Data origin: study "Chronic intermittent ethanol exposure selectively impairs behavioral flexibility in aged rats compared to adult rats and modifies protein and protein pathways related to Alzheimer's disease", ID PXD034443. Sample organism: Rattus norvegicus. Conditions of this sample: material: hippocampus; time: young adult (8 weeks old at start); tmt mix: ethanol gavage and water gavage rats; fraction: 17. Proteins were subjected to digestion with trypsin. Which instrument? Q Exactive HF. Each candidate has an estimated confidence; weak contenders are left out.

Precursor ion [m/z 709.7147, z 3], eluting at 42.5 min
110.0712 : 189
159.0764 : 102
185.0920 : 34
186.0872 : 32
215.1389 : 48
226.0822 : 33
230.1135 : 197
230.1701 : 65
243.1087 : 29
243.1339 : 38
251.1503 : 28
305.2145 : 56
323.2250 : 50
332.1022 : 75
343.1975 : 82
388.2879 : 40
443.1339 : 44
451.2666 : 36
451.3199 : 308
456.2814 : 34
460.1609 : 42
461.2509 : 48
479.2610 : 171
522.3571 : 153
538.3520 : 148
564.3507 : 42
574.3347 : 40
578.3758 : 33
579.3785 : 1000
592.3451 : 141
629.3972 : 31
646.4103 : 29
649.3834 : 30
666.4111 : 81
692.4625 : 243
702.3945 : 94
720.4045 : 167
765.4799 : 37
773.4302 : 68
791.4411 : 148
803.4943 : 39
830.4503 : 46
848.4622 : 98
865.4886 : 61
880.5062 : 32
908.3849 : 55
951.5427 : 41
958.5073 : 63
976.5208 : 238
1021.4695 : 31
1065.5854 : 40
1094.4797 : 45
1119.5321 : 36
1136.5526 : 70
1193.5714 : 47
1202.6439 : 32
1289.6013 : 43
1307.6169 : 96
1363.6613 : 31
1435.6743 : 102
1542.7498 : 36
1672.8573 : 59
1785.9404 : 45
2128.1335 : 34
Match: EIVHIQAGQC[Carbamidomethyl]GNQIGAK[TMTpro] (prob. 50%); EIVHLQAGQC[Carbamidomethyl]GNQIGAK[TMTpro] (prob. 50%)
The sequence fits with Ile and with Leu.
Observed mass: 2126.122 Da
Peak identities for the leading candidate: 451.32 y1 | 522.36 y2 | 579.38 y3 | 692.46 y4 | 1785.94 y14 | 243.13 b2 | 479.26 b4 | 592.35 b5 | 720.40 b6 | 791.44 b7 | 848.46 b8 | 976.52 b9 | 1136.55 b10 | 1193.57 b11 | 1307.62 b12 | 1435.67 b13 | 803.49 y5-NH3 | 461.25 b4-H2O | 574.33 b5-H2O | 702.39 b6-H2O | 773.43 b7-H2O | 830.45 b8-H2O | 958.51 b9-H2O | 1119.53 b10-NH3 | 1289.60 b12-H2O | 215.14 a2 | 451.27 a4 | 564.35 a5 | 186.09 GQ internal | 243.11 NQ internal | 251.15 HI internal | 332.10 C[Carbamidomethyl]GN internal | 460.16 QC[Carbamidomethyl]GN internal | 110.07 imm. H | 305.21 intact tag